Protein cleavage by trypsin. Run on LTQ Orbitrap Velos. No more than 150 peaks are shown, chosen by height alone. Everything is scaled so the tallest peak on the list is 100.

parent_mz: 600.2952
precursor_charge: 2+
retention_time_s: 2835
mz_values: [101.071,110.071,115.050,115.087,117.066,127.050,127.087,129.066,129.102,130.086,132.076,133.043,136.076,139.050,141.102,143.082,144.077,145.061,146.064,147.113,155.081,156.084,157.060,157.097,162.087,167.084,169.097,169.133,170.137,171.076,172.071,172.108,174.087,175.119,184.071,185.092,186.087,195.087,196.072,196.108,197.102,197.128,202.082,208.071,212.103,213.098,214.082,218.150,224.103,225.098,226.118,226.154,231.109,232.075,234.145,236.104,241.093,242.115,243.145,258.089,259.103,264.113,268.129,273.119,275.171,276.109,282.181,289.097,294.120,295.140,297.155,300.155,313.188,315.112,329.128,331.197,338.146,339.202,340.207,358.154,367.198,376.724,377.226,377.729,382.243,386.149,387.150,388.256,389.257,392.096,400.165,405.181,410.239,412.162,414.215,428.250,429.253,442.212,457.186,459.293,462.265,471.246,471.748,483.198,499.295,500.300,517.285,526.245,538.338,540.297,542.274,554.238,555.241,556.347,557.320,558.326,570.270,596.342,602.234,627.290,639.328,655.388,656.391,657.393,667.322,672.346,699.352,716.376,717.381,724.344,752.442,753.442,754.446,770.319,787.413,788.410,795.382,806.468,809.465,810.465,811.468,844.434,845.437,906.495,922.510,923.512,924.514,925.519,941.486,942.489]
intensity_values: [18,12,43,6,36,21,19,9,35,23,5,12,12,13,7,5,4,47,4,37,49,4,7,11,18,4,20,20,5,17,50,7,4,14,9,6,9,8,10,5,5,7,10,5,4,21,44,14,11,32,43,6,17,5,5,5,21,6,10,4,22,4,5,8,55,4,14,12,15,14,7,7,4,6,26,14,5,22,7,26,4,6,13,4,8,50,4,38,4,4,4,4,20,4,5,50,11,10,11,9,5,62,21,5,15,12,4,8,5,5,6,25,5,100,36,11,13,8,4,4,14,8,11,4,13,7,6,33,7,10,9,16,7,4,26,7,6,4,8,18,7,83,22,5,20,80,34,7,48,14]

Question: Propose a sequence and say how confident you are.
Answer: GGGSPGAC[+57.0215]PALGAK (prob. 99%)

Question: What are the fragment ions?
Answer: 115.05 -> b2, 129.10 -> y1-H2O, 130.09 -> y1-NH3, 133.04 -> imm(C(cam)), 144.08 -> a3, 147.11 -> y1, 172.07 -> b3, 184.07 -> int GGS-H2O, 202.08 -> int GGS, 218.15 -> y2, 224.10 -> int GSP-H2O, 226.12 -> int PGA, 231.11 -> a4, 241.09 -> b4-H2O, 242.12 -> int GSP, 259.10 -> b4, 275.17 -> y3, 282.18 -> int PAL, 289.10 -> int GAC[+57.0215], 313.19 -> int ALGA, 329.13 -> int AC[+57.0215]P, 338.15 -> b5-H2O, 339.20 -> int PALG, 340.21 -> int PALG M+1, 386.15 -> int PGAC[+57.0215], 387.15 -> int PGAC[+57.0215] M+1, 388.26 -> y4, 389.26 -> y4 M+1, 400.17 -> int AC[+57.0215]PA, 410.24 -> int PALGA, 442.21 -> int C[+57.0215]PAL, 459.29 -> y5, 471.25 -> y10²⁺, 471.75 -> y10²⁺ M+1, 483.20 -> int PGAC[+57.0215]P, 554.24 -> int PGAC[+57.0215]PA, 555.24 -> int PGAC[+57.0215]PA M+1, 556.35 -> y6, 699.35 -> y7-NH3, 716.38 -> y7, 717.38 -> y7 M+1, 787.41 -> y8, 788.41 -> y8 M+1, 844.43 -> y9, 845.44 -> y9 M+1, 941.49 -> y10, 942.49 -> y10 M+1

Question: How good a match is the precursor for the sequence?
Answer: Compared with the calculated m/z (600.2955), the error amounts to -0.5 ppm.